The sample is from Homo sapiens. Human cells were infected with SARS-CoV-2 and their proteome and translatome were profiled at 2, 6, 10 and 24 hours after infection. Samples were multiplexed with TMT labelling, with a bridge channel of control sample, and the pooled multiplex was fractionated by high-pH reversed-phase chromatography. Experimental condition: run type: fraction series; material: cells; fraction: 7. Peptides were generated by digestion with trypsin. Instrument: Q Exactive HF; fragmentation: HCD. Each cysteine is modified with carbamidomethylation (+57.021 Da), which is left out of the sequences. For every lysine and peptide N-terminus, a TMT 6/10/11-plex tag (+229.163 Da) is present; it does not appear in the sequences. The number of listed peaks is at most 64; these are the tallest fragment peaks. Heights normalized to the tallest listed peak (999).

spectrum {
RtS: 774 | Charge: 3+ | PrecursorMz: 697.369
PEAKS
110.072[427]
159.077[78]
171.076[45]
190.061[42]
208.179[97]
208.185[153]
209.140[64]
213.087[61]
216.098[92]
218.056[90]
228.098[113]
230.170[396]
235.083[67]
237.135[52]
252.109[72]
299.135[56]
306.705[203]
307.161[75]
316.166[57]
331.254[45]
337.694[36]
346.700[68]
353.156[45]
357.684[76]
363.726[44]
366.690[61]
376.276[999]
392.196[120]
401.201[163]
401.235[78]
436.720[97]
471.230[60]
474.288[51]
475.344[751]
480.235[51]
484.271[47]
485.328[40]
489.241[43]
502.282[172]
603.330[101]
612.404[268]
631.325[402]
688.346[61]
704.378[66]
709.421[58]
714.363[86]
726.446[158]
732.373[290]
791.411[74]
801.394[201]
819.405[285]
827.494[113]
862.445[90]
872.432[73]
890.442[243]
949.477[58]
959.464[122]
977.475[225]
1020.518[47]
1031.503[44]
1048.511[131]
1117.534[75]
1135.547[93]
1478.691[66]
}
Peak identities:
110.072: Imm-H
159.077: int(SA)
209.140: int(HV-CO)
216.098: int(NT)
230.170: tag ion
237.135: int(HV)
252.109: int(NH)
306.705: y3 2+
353.156: int(TNH)
363.726: y4 2+
376.276: y1
401.235: b2
474.288: a3
475.344: y2
484.271: b3-H2O
502.282: b3
603.330: a4
612.404: y3
631.325: b4
704.378: a5
709.421: y4-NH3
714.363: b5-H2O
726.446: y4
732.373: b5
791.411: a6
801.394: b6-H2O
819.405: b6
827.494: y5
862.445: a7
872.432: b7-H2O
890.442: b7
949.477: a8
959.464: b8-H2O
977.475: b8
1020.518: a9
1048.511: b9
1117.534: b10-H2O
1135.547: b10
1478.691: b13
Best match: GNTETSASASQTNHVK (99%)
Mods: only the fixed ones | Elemental formula: C80[13C]8H146N24[15N]2O32 | Matched intensity: 79% | Bond coverage: 14 of 15 | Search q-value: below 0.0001 | Protein's organism: Homo sapiens | Neutral mass: 2089.085 Da | Order not shown by the fragments: G1-N2